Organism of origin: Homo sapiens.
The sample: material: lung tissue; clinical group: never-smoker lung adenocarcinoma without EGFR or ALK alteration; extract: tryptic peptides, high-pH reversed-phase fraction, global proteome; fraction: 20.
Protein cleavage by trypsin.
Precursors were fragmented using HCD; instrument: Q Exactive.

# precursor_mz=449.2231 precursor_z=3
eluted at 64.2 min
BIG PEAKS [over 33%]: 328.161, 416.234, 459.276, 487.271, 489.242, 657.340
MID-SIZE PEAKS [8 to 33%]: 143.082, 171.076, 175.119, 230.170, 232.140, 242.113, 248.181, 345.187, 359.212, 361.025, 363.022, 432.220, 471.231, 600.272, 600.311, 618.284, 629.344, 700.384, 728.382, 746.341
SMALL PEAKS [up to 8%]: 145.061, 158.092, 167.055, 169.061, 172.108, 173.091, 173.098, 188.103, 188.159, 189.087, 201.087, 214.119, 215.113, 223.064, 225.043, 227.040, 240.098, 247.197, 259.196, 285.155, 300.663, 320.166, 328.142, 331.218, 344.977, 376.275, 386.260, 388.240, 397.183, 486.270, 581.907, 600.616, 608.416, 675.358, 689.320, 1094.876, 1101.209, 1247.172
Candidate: [+229.1629]-EGAP[+15.9949]GAEGSP[+15.9949]GR, fairly high
Chemical formula: C51[13C]4H89N16[15N]O22
Precursor mass error: +0.2 ppm
Bond coverage: 11 of 11
Taxon: Homo sapiens
Observed mass: 1344.647 Da
Order not shown by the fragments: none
Matched peaks:
y1 175.119
y2 232.140
y3 345.187
y3 2+ 173.098
y4 432.220
y5 489.242
y6 618.284
y7 689.320
y8 746.341
b1 359.212
b2 416.234
b3 487.271
b5 657.340
b6 728.382
y1-NH3 158.092
y2-NH3 215.113
y3-NH3 328.161
y5-H2O 471.231
y6-H2O 600.272
a1 331.218
a2 388.240
a3 459.276
a5 629.344
a6 700.384
internal-P[+15.9949]G-CO 143.082
internal-GS 145.061
internal-P[+15.9949]G 171.076
internal-AE-CO 173.091
internal-AE 201.087
internal-GAP[+15.9949] 242.113
intact tag 230.170